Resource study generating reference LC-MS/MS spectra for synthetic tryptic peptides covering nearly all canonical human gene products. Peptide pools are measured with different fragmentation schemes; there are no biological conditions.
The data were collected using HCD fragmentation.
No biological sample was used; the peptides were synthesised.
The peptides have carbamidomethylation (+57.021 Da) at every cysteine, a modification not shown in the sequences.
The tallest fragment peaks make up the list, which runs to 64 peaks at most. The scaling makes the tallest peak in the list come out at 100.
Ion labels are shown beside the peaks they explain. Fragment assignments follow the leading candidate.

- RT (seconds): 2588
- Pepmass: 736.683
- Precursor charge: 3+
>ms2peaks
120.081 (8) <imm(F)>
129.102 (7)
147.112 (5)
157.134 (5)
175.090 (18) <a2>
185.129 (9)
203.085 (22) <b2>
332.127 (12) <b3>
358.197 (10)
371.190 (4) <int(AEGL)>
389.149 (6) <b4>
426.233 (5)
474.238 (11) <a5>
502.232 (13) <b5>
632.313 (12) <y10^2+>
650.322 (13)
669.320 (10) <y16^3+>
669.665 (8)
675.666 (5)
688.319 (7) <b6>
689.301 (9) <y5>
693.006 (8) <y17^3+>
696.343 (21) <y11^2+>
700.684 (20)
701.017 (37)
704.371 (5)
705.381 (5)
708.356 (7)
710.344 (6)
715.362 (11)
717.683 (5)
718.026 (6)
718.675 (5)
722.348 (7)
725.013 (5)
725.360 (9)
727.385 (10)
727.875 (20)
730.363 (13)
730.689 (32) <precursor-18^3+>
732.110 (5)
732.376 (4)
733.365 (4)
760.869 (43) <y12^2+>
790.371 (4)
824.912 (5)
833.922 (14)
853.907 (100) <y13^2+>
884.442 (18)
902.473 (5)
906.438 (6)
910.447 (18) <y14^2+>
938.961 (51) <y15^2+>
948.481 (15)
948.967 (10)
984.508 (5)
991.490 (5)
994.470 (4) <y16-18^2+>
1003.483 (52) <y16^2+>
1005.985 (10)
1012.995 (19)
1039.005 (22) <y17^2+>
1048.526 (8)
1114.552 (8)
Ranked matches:
#1 MAEGLWEQGFLRTPEQCR | almost certain
Mods: only the fixed ones | Elemental formula: C95H146N28O29S2 | Theoretical neutral mass: 2207.0252 Da | Intensity explained: 56% | Cleavages seen: 9 of 17